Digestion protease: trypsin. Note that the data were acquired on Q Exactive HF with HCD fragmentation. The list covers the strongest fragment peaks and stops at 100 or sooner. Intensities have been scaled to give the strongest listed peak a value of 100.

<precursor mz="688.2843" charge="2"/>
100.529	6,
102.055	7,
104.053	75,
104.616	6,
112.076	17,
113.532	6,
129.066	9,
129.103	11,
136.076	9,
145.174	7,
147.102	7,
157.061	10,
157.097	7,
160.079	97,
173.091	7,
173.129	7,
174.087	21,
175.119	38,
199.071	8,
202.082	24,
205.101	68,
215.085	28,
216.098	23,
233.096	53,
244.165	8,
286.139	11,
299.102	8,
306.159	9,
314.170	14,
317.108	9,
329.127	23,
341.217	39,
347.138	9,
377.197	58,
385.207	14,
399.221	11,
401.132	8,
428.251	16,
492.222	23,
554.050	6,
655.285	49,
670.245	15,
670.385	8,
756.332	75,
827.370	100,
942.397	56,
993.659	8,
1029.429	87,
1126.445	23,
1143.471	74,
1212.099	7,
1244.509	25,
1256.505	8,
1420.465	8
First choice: MTNSDATYDAMR
ID confidence: high, 99%
Calculated mass: 1374.5544 Da
Intensity explained: 71%
Bonds covered: 11 of 11
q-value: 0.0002
Observed mass: 1374.554 Da
Peptide ends: one end was not made by the enzyme
Order not shown by the fragments: none
Fragment annotation:
ion	m/z
immonium M	104.053
immonium Y	136.076
int. AT	173.091
int. NS-CO	174.087
y1	175.119
int. NS	202.082
a2	205.101
b2-H2O	215.085
int. TN	216.098
b2	233.096
y2	306.159
int. NSD	317.108
b3-H2O	329.127
b3	347.138
y3	377.197
y4	492.222
y5	655.285
y6	756.332
y7	827.370
y8	942.397
y9	1029.429
y10-NH3	1126.445
y10	1143.471
y11	1244.509